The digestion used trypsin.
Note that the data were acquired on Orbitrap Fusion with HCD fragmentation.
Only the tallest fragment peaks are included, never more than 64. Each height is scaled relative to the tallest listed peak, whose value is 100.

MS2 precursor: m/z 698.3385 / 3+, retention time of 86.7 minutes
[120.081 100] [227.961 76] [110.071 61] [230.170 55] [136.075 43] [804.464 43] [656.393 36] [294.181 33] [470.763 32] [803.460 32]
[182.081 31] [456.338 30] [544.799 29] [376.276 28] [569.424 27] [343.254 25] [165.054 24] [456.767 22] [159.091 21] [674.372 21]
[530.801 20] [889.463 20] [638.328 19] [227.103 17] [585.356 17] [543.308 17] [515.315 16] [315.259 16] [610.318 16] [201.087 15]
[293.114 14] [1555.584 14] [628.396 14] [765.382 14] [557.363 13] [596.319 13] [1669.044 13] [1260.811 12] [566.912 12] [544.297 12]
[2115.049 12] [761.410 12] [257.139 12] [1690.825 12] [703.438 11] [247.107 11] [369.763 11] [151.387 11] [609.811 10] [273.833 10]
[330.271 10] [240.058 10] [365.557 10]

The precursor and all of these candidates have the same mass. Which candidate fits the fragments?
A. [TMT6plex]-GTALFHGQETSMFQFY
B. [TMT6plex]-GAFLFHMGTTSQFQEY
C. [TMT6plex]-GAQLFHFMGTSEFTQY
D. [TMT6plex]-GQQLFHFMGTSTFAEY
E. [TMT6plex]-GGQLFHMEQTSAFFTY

The answer is [TMT6plex]-GQQLFHFMGTSTFAEY, option D. Matches (b and y ions) = 1 for A, 2 for B, 2 for C, 7 for D and 2 for E.

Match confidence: 0.99
Identified fragments:
m/z 120.08: imm F
m/z 110.07: imm H
m/z 230.17: cleaved tag
m/z 136.08: imm Y
m/z 656.39: b4
m/z 470.76: b6^2+
m/z 803.46: b5
m/z 182.08: y1
m/z 638.33: b9^2+
m/z 543.31: b3
m/z 515.32: a3
m/z 293.11: y2-H2O
m/z 628.40: a4
m/z 544.30: b7^2+